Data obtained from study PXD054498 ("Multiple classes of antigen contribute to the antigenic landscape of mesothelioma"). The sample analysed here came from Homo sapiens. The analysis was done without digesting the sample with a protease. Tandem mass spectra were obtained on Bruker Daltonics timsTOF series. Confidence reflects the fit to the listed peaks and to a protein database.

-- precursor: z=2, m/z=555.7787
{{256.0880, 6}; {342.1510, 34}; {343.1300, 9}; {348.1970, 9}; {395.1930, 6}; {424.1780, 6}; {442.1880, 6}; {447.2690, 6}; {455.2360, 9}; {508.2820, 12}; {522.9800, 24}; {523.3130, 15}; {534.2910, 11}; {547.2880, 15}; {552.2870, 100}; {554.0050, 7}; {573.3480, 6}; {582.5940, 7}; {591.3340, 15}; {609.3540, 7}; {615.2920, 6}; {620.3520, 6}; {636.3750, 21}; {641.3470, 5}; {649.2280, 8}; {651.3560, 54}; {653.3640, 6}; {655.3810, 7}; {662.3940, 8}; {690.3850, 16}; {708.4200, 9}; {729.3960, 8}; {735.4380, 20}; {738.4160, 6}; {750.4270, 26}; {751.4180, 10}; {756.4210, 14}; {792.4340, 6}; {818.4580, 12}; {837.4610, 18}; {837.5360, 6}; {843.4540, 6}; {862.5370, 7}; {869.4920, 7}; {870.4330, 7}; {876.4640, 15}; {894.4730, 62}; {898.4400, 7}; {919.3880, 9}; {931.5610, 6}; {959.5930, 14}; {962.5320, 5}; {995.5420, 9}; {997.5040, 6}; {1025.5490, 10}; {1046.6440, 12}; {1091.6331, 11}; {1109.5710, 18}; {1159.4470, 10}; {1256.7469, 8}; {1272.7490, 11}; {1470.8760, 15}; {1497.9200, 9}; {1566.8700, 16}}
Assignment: DTGSVVPLHW (confident)
Modified residues: none
Mass error: -6.9 ppm
Cleavages seen: 8 of 9
Organism: Homo sapiens
Assignments: {"b3-H2O": 256.0880, "y2": 342.1510, "b4-H2O": 343.1300, "int(PLH)": 348.1970, "b5-H2O": 442.1880, "int(VPLH)": 447.2690, "y3": 455.2360, "y4": 552.2870, "y5": 651.3560, "y6": 750.4270, "y6+i": 751.4180, "y7": 837.4610, "y8-H2O": 876.4640, "y8": 894.4730, "y9": 995.5420}